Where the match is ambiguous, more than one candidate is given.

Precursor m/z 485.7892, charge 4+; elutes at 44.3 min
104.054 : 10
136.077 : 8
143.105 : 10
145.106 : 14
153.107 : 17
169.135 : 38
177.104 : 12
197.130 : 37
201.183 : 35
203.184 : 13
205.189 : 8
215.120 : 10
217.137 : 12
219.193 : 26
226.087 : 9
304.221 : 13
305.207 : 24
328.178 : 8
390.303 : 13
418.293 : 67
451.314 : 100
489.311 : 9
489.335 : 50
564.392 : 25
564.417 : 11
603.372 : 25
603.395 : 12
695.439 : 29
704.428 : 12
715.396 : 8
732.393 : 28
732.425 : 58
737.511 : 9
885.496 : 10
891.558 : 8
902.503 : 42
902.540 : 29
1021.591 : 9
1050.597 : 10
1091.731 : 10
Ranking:
- [iTRAQ8plex]-LANEIGFPVMIK[iTRAQ8plex] 99%
Modifications: an iTRAQ 8-plex tag on the N-terminus and an iTRAQ 8-plex tag on K12
Backbone bonds with an ion: 8 of 11
Annotation:
104.054 : 10 <immonium M>
136.077 : 8 <none>
143.105 : 10 <none>
145.106 : 14 <none>
153.107 : 17 <none>
169.135 : 38 <internal-PV-CO>
177.104 : 12 <none>
197.130 : 37 <internal-PV>
201.183 : 35 <none>
203.184 : 13 <none>
205.189 : 8 <none>
215.120 : 10 <none>
217.137 : 12 <none>
219.193 : 26 <none>
226.087 : 9 <none>
304.221 : 13 <none>
305.207 : 24 <tag ion>
328.178 : 8 <none>
390.303 : 13 <a1+>
418.293 : 67 <b1+>
451.314 : 100 <y1+>
489.311 : 9 <none>
489.335 : 50 <b2+>
564.392 : 25 <y2+>
564.417 : 11 <none>
603.372 : 25 <b3+>
603.395 : 12 <none>
695.439 : 29 <y3+>
704.428 : 12 <a4+>
715.396 : 8 <b4-NH3+>
732.393 : 28 <none>
732.425 : 58 <b4+>
737.511 : 9 <none>
885.496 : 10 <b6-NH3+>
891.558 : 8 <y5+>
902.503 : 42 <none>
902.540 : 29 <none>
1021.591 : 9 <y6-NH3+>
1050.597 : 10 <none>
1091.731 : 10 <none>

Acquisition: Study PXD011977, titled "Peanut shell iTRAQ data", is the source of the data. In terms of species, the sample is from Arachis hypogaea. Experimental condition: run type: fraction series; material: shell; extract: high-pH reversed-phase peptide fraction; itraq channels: mixed treatment conditions. Digestion of the proteins employed trypsin. Spectra were acquired on TripleTOF 5600.